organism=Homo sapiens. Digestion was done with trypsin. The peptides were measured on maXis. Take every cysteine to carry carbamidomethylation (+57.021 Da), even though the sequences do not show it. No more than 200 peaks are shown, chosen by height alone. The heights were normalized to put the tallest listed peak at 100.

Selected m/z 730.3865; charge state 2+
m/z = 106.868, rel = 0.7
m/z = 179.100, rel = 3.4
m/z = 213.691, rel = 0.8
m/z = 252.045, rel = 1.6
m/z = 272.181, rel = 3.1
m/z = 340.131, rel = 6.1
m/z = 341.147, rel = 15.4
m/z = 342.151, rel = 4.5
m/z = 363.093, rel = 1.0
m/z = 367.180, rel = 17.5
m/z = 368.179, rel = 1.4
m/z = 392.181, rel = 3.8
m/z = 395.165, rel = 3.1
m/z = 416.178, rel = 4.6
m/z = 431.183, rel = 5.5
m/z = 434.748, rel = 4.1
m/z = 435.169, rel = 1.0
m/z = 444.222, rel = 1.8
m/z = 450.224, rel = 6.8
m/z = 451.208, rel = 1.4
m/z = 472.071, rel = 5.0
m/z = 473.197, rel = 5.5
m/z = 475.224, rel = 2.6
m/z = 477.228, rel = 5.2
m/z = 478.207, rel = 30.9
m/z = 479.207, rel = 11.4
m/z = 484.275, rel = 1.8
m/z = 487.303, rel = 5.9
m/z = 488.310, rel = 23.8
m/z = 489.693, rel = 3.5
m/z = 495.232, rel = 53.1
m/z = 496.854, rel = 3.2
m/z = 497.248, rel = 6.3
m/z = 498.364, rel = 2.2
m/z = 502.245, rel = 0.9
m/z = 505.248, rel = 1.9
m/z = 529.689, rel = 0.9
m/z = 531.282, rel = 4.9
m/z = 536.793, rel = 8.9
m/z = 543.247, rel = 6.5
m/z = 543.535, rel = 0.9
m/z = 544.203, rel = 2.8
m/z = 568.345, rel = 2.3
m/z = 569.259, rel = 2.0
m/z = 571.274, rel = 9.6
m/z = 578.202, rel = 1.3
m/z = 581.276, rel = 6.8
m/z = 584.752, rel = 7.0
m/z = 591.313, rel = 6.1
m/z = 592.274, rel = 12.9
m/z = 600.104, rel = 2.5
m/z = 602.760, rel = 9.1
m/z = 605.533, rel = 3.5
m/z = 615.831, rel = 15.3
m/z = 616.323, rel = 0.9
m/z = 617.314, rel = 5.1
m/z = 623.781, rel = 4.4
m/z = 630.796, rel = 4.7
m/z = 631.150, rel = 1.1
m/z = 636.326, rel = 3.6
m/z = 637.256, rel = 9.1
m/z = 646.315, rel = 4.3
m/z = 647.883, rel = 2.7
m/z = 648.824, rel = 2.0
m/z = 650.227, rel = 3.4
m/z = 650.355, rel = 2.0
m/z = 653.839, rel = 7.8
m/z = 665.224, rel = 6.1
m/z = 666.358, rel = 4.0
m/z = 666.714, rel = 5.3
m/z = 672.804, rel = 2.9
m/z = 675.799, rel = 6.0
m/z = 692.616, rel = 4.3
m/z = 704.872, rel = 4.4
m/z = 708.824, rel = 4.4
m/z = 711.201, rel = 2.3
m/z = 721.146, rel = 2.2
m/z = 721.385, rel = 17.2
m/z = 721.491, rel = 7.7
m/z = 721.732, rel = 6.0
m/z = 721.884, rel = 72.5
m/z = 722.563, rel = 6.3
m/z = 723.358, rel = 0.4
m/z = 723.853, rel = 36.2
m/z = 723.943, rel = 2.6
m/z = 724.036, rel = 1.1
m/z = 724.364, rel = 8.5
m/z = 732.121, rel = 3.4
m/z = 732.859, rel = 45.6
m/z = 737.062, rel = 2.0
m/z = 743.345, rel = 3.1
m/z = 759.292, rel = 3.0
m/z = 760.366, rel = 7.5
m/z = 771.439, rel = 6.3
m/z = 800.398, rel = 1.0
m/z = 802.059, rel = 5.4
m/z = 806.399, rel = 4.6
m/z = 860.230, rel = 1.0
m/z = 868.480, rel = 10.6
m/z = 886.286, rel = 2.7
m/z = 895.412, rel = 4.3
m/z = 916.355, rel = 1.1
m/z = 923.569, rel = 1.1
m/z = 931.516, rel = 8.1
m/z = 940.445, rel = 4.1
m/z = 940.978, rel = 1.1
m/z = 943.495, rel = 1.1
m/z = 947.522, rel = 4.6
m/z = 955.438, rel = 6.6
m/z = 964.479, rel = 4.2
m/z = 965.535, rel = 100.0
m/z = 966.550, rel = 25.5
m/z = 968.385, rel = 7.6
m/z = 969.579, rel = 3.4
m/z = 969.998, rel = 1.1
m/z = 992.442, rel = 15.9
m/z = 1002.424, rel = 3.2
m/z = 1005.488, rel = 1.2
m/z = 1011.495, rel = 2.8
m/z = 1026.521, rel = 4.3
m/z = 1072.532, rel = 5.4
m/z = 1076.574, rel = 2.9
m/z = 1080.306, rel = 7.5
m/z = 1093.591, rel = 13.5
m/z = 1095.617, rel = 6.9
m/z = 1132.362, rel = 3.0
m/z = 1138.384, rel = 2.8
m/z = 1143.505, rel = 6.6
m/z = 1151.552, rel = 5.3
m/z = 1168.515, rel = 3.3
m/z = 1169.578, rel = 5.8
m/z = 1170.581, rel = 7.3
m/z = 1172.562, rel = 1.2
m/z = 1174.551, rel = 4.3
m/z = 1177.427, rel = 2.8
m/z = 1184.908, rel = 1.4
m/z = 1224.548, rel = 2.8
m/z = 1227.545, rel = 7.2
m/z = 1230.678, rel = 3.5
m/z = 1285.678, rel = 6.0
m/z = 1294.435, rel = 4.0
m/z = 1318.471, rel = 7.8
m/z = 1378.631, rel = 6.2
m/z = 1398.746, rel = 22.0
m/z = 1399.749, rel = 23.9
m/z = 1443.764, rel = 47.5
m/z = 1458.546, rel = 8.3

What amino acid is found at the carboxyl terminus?
It is arginine (R).

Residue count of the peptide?
Residues: 13.

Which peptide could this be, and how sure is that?
QTHQPPAPN[Deamidated]SLIR [0.98]

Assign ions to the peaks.
y8^2 434.748
b4-H2O 477.228
b4-NH3 478.207
b4-NH3 iso1 479.207
y4 488.310
b4 495.232
b5 592.274
y11^2 615.831
y12^2 666.358
precursor-H2O^2 721.385
precursor-NH3^2 721.884
b7-NH3 743.345
b7 760.366
y7 771.439
y8 868.480
y9-H2O 947.522
b9-NH3 955.438
y9 965.535
y10-NH3 1076.574
y10 1093.591
b11 1172.562
y11 1230.678
b12 1285.678